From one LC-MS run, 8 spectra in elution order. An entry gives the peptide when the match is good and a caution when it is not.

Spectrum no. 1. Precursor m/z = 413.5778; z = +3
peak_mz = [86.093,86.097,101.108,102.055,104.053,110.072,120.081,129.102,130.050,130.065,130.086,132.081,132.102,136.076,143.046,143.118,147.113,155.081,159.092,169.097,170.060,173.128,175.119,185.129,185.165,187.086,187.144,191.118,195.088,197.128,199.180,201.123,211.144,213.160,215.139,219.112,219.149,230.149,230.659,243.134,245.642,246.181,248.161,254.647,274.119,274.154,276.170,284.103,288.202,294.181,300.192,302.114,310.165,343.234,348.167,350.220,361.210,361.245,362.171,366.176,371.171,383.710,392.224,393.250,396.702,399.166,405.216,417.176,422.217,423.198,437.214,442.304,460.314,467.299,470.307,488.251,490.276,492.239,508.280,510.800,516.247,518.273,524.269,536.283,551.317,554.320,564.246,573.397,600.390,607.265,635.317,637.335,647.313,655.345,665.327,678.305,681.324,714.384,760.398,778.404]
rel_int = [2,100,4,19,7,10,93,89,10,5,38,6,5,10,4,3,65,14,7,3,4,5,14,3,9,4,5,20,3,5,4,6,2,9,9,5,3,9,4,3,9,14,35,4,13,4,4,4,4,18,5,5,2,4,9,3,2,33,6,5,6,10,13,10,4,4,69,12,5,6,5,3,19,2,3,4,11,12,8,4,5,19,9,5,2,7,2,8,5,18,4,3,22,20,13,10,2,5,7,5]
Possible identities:
1) EVHGIELVLTK isolated at M+1 (prob. 0.99)
Modifications: none | Backbone bonds with an ion: 8 of 10 | Residues the ladder does not order: E1-H3
Assigned peaks: y1 147.113; y2 248.161; y3 361.245; y4 460.314; y4²⁺ 230.659; y5 573.397; b3 366.176; b4 423.198; b5 536.283; b6 665.327; b7 778.404; y1-H2O 129.102; y1-NH3 130.086; y2-H2O 230.149; y3-H2O 343.234; y4-H2O 442.304; b3-H2O 348.167; b5-H2O 518.273; b6-H2O 647.313; b7-H2O 760.398; a1 102.055; a2 201.123; a6 637.335; internal-HGIE 437.214; Imm-L/I 86.097; Imm-K 101.108; Imm-H 110.072

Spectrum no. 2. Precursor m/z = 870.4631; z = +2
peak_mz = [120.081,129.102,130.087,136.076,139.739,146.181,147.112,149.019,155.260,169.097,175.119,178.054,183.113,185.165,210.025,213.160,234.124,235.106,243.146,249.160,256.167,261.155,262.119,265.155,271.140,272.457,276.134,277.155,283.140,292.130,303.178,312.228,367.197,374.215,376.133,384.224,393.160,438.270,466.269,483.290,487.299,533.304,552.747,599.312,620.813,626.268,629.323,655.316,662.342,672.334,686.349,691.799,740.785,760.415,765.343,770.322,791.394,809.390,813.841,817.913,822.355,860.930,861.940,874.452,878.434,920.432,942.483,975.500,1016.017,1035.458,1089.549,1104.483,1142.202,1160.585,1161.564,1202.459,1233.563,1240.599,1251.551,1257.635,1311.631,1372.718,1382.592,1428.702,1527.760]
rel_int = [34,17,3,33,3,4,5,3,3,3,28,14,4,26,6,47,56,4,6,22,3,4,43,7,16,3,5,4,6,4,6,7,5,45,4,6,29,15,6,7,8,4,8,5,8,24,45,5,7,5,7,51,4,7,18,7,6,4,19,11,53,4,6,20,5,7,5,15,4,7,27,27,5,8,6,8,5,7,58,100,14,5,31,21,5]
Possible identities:
1) LVVGNPANTNC(cam)LIAQR (prob. 0.99)
Modifications: carbamidomethylation on C11 | Backbone bonds with an ion: 13 of 15 | Residues the ladder does not order: L1-V2, C11-L12
Assigned peaks: y1 175.119; y2 303.178; y3 374.215; y4 487.299; y6 760.415; y7 874.452; y8 975.500; y9 1089.549; y10 1160.585; y11 1257.635; y11²⁺ 629.323; y12²⁺ 686.349; y13 1428.702; y14 1527.760; b2 213.160; b3 312.228; b5 483.290; y11-NH3 1240.599; y11-NH3²⁺ 620.813; b5-NH3 466.269; a2 185.165; internal-VVG 256.167; internal-VGN 271.140; internal-NPA 283.140

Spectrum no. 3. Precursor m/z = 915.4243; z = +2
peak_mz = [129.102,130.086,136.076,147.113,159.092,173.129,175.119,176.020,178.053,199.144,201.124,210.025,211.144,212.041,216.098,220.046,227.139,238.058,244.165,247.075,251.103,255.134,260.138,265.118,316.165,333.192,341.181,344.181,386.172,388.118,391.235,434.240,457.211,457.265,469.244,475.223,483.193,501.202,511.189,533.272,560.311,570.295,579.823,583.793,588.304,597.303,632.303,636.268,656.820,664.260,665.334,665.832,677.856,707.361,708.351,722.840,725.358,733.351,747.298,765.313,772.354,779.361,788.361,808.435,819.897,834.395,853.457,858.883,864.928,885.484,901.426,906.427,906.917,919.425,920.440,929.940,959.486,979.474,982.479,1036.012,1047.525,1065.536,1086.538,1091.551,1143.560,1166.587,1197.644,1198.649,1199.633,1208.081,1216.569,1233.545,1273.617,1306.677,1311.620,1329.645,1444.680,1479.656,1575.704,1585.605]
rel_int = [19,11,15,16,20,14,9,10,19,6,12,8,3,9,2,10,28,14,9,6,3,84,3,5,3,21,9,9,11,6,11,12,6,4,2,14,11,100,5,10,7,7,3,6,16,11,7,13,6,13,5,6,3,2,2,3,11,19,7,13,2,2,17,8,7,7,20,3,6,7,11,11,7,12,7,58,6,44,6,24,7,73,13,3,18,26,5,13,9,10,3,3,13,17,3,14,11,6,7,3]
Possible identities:
1) (+26)-IDMDYTPDKQYTWK (prob. 0.80)
Assigned peaks: y1 147.113; y2 333.192; y3 434.240; y4 597.303; y5 725.358; y6 853.457; y8 1065.536; y8²⁺ 533.272; y9 1166.587; y9²⁺ 583.793; y10 1329.645; y11 1444.680; y11²⁺ 722.840; y12 1575.704; y12²⁺ 788.361; b2 255.134; b3 386.172; b4 501.202; b5 664.260; b6 765.313; b10 1233.545; y1-H2O 129.102; y1-NH3 130.086; y2-NH3 316.165; y8-H2O 1047.525; y10-NH3²⁺ 656.820; y12-H2O²⁺ 779.361; b4-H2O 483.193; b6-H2O 747.298; b12-H2O 1479.656; a2 227.139; a5 636.268; parent-H2O²⁺ 906.427; parent-NH3²⁺ 906.917; internal-DM 247.075; internal-YT 265.118; internal-PDK 341.181; internal-PDKQ 469.244; internal-MDYT 511.189; internal-PDKQY 632.303; internal-PDKQYT 733.351; Imm-Y 136.076; Imm-W 159.092

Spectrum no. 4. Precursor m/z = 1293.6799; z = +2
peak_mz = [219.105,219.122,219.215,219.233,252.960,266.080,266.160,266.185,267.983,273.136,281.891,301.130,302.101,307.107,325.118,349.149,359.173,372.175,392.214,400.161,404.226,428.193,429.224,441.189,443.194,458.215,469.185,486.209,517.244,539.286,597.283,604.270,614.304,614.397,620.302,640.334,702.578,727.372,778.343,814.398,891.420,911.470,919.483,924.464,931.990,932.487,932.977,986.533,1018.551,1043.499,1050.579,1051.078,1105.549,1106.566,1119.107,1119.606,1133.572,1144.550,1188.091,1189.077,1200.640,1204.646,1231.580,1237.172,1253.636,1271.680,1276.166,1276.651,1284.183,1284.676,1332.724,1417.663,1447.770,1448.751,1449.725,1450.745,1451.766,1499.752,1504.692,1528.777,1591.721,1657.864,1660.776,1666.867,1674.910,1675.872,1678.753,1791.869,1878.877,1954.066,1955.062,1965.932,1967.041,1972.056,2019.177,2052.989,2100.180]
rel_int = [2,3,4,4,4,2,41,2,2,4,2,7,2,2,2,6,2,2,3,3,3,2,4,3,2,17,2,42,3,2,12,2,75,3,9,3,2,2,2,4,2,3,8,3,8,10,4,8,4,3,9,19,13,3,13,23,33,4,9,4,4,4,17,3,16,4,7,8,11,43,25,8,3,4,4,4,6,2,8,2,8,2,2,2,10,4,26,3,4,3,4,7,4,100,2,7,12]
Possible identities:
1) NAYHKPSINLDKVWSLVSEQTR isolated at M+1 (prob. 0.99)
Modifications: none | Backbone bonds with an ion: 12 of 21 | Residues the ladder does not order: N1-A2, P6-I8, N9-L10, S15-V17, S18-E19, Q20-R22
Assigned peaks: y3 404.226; y5 620.302; y8 919.483; y9 1105.549; y10 1204.646; y11 1332.724; y12 1447.770; y14 1674.910; y17 1972.056; y17²⁺ 986.533; y18 2100.180; y18²⁺ 1050.579; y19²⁺ 1119.107; y20²⁺ 1200.640; b3 349.149; b4 486.209; b5 614.304; b8 911.470; b11 1253.636; b14 1666.867; y14-NH3 1657.864; y17-H2O 1954.066; y17-NH3 1955.062; b4-NH3 469.185; b5-NH3 597.283; b18-NH3²⁺ 1018.551; a4 458.215; parent-H2O²⁺ 1284.183; parent-NH3²⁺ 1284.676; internal-HK 266.160; internal-YH-CO 273.136; internal-YH 301.130; internal-YHK 429.224; internal-PSINLD 640.334; y18²⁺ M+1 1051.078; y19²⁺ M+1 1119.606

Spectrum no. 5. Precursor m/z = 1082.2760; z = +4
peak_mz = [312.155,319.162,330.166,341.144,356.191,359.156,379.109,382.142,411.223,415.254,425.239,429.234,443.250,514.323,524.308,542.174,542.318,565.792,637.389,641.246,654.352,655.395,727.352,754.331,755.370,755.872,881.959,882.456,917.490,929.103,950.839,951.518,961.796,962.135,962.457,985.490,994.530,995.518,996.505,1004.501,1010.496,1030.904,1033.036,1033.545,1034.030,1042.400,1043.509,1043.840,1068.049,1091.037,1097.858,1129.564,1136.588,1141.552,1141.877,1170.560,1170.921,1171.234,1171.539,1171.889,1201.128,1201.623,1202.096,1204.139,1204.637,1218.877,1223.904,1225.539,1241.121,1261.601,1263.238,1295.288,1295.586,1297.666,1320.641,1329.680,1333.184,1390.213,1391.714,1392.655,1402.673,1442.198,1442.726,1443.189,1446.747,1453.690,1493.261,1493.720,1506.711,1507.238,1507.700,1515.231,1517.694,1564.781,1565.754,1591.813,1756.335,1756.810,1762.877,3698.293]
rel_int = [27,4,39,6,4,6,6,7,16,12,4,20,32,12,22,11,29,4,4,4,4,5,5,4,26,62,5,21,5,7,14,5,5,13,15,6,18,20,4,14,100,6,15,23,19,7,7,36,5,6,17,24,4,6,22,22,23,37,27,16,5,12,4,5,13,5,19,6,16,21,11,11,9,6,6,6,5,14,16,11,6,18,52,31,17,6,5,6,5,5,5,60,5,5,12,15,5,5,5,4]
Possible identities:
1) LSELVLC(cam)SMYVPQC(cam)QDEHFPKPVLPC(cam)RPVC(cam)YQFVK isolated at M+2 (prob. 0.99)
Modifications: carbamidomethylation on C7, carbamidomethylation on C14, carbamidomethylation on C26 and carbamidomethylation on C30 | Backbone bonds with an ion: 17 of 34 | Residues the ladder does not order: L1-E3, P12-Q13, C14-D16, P20-K21, P22-L24, P25-C26, R27-K35
Assigned peaks: y11 1453.690; y11²⁺ 727.352; y14²⁺ 881.959; y16²⁺ 994.530; y17²⁺ 1068.049; y18²⁺ 1136.588; y19²⁺ 1201.128; y22²⁺ 1402.673; y24²⁺ 1515.231; y24³⁺ 1010.496; y25²⁺ 1564.781; y26³⁺ 1097.858; y27³⁺ 1141.552; y28³⁺ 1170.560; y29³⁺ 1223.904; y30³⁺ 1261.601; b3 330.166; b4 443.250; b5 542.318; b6 655.395; b26³⁺ 1043.509; y24-NH3²⁺ 1506.711; b3-H2O 312.155; b4-H2O 425.239; b5-H2O 524.308; b6-H2O 637.389; a4 415.254; a5 514.323; internal-C(cam)SM 379.109; internal-SMY 382.142; internal-SELV 429.234; internal-C(cam)SMY 542.174; y14²⁺ M+1 882.456; b26³⁺ M+1 1043.840; y27³⁺ M+1 1141.877; y19²⁺ M+1 1201.623

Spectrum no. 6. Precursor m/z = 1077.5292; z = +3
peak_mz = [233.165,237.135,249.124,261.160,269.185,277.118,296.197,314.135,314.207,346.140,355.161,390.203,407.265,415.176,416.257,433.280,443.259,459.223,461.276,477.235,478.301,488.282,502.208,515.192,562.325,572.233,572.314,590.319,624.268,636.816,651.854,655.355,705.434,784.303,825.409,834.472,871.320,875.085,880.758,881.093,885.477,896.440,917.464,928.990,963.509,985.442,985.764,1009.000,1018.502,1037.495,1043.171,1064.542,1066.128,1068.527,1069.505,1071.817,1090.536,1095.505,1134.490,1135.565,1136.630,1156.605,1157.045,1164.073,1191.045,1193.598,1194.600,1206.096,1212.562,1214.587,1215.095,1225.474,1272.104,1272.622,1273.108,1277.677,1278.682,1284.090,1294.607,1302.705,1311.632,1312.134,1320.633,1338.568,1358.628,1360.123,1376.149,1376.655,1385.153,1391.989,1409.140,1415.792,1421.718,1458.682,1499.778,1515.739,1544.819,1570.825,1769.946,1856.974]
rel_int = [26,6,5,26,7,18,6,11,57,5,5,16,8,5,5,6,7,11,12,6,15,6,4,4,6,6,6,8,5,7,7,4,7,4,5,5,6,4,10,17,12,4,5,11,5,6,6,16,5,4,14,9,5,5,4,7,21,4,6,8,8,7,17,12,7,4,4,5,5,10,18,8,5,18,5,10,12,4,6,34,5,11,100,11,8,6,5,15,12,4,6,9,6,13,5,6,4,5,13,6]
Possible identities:
1) SILFEPDTFYC(cam)SPQELPNKEEGAVAFLK isolated at M+1 (prob. 0.99)
Modifications: carbamidomethylation on C11 | Backbone bonds with an ion: 18 of 27 | Residues the ladder does not order: S1-L3, P13-Q14, P17-K19, G22-V24, F26-K28
Assigned peaks: y3 407.265; y4 478.301; y7 705.434; y8 834.472; y9 963.509; y12 1302.705; y12²⁺ 651.854; y13 1415.792; y14 1544.819; y16 1769.946; y16²⁺ 885.477; y17 1856.974; y17²⁺ 928.990; y18²⁺ 1009.000; y19²⁺ 1090.536; y20²⁺ 1164.073; y21²⁺ 1214.587; y22²⁺ 1272.104; y23²⁺ 1320.633; y24²⁺ 1385.153; y25²⁺ 1458.682; b3 314.207; b4 461.276; b5 590.319; b24²⁺ 1376.655; y21-NH3²⁺ 1206.096; y23-H2O²⁺ 1311.632; y23-NH3²⁺ 1312.134; y24-H2O²⁺ 1376.149; b3-H2O 296.197; b4-H2O 443.259; b5-H2O 572.314; a4 433.280; a5 562.325; internal-LF-CO 233.165; internal-TF 249.124; internal-LF 261.160; internal-FE 277.118; internal-PDT 314.135; internal-PQE 355.161; internal-LFE 390.203; internal-PDTFY 624.268; y21²⁺ M+1 1215.095

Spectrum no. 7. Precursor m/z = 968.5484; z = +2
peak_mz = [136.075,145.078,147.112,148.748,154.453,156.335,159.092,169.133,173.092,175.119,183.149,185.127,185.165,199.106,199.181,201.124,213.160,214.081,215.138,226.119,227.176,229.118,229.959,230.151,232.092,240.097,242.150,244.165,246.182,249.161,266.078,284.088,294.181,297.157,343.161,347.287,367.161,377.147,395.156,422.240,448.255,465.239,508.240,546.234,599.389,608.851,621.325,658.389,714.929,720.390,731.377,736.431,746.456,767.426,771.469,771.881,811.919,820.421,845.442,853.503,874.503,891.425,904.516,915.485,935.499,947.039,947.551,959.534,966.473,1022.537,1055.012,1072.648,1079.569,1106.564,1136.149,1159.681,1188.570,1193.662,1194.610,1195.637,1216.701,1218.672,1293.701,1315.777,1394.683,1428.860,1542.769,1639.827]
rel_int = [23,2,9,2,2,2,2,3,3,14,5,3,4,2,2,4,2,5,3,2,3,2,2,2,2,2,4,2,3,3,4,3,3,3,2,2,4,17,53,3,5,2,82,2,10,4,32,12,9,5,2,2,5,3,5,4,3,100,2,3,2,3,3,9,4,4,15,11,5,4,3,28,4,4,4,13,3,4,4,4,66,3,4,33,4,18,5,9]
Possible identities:
1) (carb)-STYLLVGSPTKFPTLIR (prob. 0.85)
Modifications: carbamylation on the N-terminus | Backbone bonds with an ion: 10 of 16 | Residues the ladder does not order: S1-T2, P9-K11, P13-I16
Assigned peaks: y1 175.119; y5 599.389; y6 746.456; y9 1072.648; y10 1159.681; y11 1216.701; y11²⁺ 608.851; y12 1315.777; y12²⁺ 658.389; y13 1428.860; y13²⁺ 714.929; y14²⁺ 771.469; b2 232.092; b3 395.156; b4 508.240; b5 621.325; b6 720.390; b2-H2O 214.081; b3-H2O 377.147; a3 367.161; parent-H2O²⁺ 959.534; internal-LV-CO 185.165; internal-PT 199.106; internal-LL-CO 199.181; internal-LV 213.160; internal-TL 215.138; internal-LL 227.176; internal-TK 230.151; internal-GSPT 343.161; Imm-Y 136.075

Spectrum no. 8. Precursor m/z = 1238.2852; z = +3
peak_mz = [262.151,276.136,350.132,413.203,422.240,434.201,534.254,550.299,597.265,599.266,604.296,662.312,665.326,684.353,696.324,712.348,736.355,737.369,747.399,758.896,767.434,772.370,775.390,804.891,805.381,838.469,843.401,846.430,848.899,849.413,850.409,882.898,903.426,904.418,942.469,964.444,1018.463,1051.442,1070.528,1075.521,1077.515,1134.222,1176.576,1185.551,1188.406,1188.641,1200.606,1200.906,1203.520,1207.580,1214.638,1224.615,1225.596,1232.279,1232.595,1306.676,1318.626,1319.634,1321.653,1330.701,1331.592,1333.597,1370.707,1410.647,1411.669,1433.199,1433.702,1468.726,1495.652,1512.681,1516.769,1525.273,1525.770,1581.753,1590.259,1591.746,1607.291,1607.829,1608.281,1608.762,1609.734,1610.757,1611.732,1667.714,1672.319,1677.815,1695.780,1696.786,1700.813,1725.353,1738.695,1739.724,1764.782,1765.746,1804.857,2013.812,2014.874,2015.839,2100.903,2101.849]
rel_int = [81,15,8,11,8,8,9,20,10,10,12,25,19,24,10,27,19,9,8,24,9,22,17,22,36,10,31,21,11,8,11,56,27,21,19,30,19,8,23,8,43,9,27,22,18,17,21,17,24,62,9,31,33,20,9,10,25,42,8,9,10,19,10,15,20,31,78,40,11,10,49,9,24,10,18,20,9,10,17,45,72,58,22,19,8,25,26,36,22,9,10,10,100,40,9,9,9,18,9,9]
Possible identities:
1) LAQGEYIAPEKIEAVYMQC(cam)PLVHQVFVYGDSR isolated at M+2 (prob. 0.90)
Modifications: carbamidomethylation on C19 | Backbone bonds with an ion: 15 of 31 | Residues the ladder does not order: L1-Y6, P9-K11, I12-M17, Q18-C19, P20-L21, G29-D30, S31-R32
Assigned peaks: y2 262.151; y4 434.201; y5 597.265; y6 696.324; y7 843.401; y8 942.469; y9 1070.528; y10 1207.580; y10²⁺ 604.296; y11 1306.676; y13 1516.769; y13²⁺ 758.896; y15 1804.857; y24²⁺ 1433.199; y25²⁺ 1468.726; y26²⁺ 1525.273; b6 662.312; b7 775.390; b8 846.430; b11 1200.606; b30²⁺ 1725.353; y7-H2O²⁺ 413.203; a7 747.399; internal-GEY 350.132; y24²⁺ M+1 1433.702; y26²⁺ M+1 1525.770

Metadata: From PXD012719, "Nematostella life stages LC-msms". Sample origin: Nematostella vectensis. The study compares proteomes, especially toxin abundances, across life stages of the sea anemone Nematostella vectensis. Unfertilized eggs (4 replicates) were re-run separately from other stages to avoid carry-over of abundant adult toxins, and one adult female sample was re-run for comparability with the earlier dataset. Cleaved with trypsin. Note that the data were acquired on Q Exactive with HCD fragmentation.